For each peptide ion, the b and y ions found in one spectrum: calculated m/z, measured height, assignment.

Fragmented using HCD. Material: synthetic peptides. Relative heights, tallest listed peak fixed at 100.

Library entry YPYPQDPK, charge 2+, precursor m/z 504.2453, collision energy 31
147.11 12 y1
244.17 100 y2
261.12 30 b2
359.19 3 y3
422.71 9 y7(2+)
424.19 10 b3
487.25 2 y4
584.30 49 y5
747.37 17 y6
764.33 31 b6
844.42 10 y7

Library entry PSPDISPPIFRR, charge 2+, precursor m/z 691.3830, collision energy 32
175.12 54 y1
185.09 19 b2
393.24 20 y6(2+)
397.17 18 b4
436.76 11 y7(2+)
493.30 93 y8(2+)
550.81 6 y9(2+)
599.34 100 y10(2+)
642.86 39 y11(2+)
688.43 6 y5
785.48 29 y6
791.39 5 b8
872.51 21 y7
985.59 12 y8
1207.65 7 b11

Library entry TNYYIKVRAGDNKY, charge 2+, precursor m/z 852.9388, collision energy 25
216.10 20 b2
310.18 4 y2
379.16 28 b3
424.22 21 y3
539.25 2 y4
542.22 17 b4
582.33 2 y10(2+)
596.27 2 y5
641.33 3 b11(2+)
655.31 7 b5
663.86 13 y11(2+)
667.30 5 y6
698.35 3 b12(2+)
745.39 26 y12(2+)
762.40 100 b13(2+)
802.41 6 y13(2+)
823.41 16 y7
882.47 9 b7
922.47 17 y8
1038.57 6 b8
1050.57 31 y9
1109.61 2 b9
1163.65 17 y10
1281.66 17 b11
1326.72 8 y11
1395.70 2 b12
1489.78 3 y12

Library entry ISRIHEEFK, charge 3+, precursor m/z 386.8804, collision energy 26
147.11 8 y1
294.18 14 y2
304.19 9 b5(2+)
345.17 2 y5(2+)
357.22 3 b3
368.71 9 b6(2+)
423.22 3 y3
433.23 24 b7(2+)
470.31 2 b4
479.76 4 y7(2+)
506.76 6 b8(2+)
523.27 100 y8(2+)
552.27 9 y4
607.37 5 b5
689.33 1 y5
736.41 1 b6
865.45 2 b7

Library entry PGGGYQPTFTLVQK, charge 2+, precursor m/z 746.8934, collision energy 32
147.11 20 y1
155.08 20 b2
212.10 23 b3
269.12 36 b4
275.17 32 y2
374.24 26 y3
432.19 42 b5
467.27 2 y8(2+)
487.32 15 y4
560.25 63 b6
588.37 17 y5
657.30 3 b7
735.44 9 y6
758.35 5 b8
836.49 7 y7
905.42 6 b9
933.54 100 y8
1006.46 9 b10
1061.60 9 y9
1119.55 12 b11
1218.62 8 b12
1224.66 4 y10
1281.68 4 y11
1338.71 5 y12
1346.67 2 b13
1395.73 9 y13

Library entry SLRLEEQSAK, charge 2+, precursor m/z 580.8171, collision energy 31
147.11 100 y1
201.12 28 b2
218.15 42 y2
305.18 28 y3
357.22 17 b3
428.73 8 b7(2+)
433.24 15 y4
472.25 23 b8(2+)
562.28 9 y5
599.35 24 b5
728.39 63 b6
804.41 15 y7
856.45 55 b7
943.48 71 b8
1014.52 90 b9

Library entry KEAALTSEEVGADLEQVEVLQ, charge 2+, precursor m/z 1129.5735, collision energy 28
147.08 54 y1
258.14 4 b2
260.16 100 y2
329.18 11 b3
359.23 18 y3
400.22 14 b4
488.27 21 y4
513.30 31 b5
558.28 1 b11(2+)
587.34 8 y5
651.31 15 b13(2+)
701.38 9 b7
707.86 10 b14(2+)
715.40 7 y6
772.38 21 b15(2+)
830.43 19 b8
836.41 45 b16(2+)
844.44 4 y7
885.94 41 b17(2+)
950.46 56 b18(2+)
959.47 30 b9
1000.00 25 b19(2+)
1056.54 5 b20(2+)
1058.54 55 b10
1115.56 10 b11
1186.59 19 b12
1200.61 4 y11
1301.62 13 b13
1414.71 9 b14
1543.75 6 b15
1671.81 2 b16

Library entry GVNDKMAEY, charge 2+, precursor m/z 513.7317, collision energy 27
136.07 30 immonium Y
157.10 39 b2
182.08 100 y1
271.14 5 b3
311.12 5 y2
382.16 2 y3
386.17 5 b4
435.69 2 y7(2+)
514.26 7 b5
641.30 11 y5
645.30 12 b6
716.34 31 b7
756.32 19 y6
845.38 57 b8
870.37 96 y7

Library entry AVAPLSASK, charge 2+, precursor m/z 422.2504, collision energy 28
147.11 3 y1
171.11 68 b2
234.14 4 y2
242.15 13 b3
253.15 1 y5(2+)
301.68 49 y6(2+)
305.18 6 y3
337.20 21 y7(2+)
392.21 18 y4
505.30 16 y5
602.35 81 y6
673.39 100 y7
772.46 2 y8

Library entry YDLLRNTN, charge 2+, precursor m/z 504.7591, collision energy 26
133.06 18 y1
279.10 82 b2
365.71 18 y6(2+)
392.18 18 b3
617.34 64 y5
661.37 18 b5
730.42 100 y6
845.45 45 y7

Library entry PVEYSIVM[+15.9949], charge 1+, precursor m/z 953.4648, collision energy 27
166.05 24 y1
197.13 29 b2
265.12 30 y2
326.17 100 b3
378.21 6 y3
465.24 8 y4
489.23 73 b4
576.27 81 b5
628.30 11 y5
689.35 63 b6
757.34 4 y6
788.42 60 b7

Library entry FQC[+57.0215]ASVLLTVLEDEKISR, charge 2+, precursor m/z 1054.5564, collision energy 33
175.12 28 y1
262.15 12 y2
276.13 49 b2
436.16 36 b3
503.33 15 y4
632.37 49 y5
747.40 32 y6
876.44 34 y7
989.53 66 y8
1088.59 39 y9
1189.64 100 y10
1302.73 91 y11
1415.81 97 y12
1514.88 26 y13
1601.91 37 y14
1672.95 12 y15

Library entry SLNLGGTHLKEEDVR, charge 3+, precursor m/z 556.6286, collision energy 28
175.12 3 y1
201.12 22 b2
274.19 40 y2
315.17 17 b3
389.21 1 y3
428.25 3 b4
513.27 3 y8(2+)
518.26 3 y4
563.80 2 y9(2+)
592.31 7 y10(2+)
620.82 69 y11(2+)
647.30 4 y5
677.36 33 y12(2+)
697.85 5 b13(2+)
734.38 100 y13(2+)
775.39 5 y6
888.48 2 y7
1240.63 1 y11

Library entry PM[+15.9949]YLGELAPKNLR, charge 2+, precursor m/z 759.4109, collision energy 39
175.12 30 y1
245.10 100 b2
288.20 6 y2
402.25 4 y3
408.16 34 b3
499.29 2 y9(2+)
521.24 3 b4
530.34 2 y4
555.84 3 y10(2+)
627.39 41 y5
637.37 1 y11(2+)
698.43 30 y6
707.31 3 b6
811.51 29 y7
940.56 13 y8
997.58 77 y9
1110.66 33 y10
1273.73 33 y11